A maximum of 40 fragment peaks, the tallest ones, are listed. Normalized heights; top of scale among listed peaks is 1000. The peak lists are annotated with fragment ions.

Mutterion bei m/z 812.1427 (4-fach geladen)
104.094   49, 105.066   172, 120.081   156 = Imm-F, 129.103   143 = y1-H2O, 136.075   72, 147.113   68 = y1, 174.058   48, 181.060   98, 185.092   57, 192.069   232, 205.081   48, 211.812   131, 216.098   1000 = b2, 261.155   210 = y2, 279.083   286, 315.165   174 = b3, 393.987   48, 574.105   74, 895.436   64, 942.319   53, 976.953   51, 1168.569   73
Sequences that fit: {"SQVFSTAADNQTAVDIHVLQGERPM(ox)SADNK": "about even"}
Neutral mass: 3244.542 Da

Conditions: Sample: Bacillus subtilis subsp. subtilis str. 168. Cleaved with trypsin. MS instrument: Q Exactive.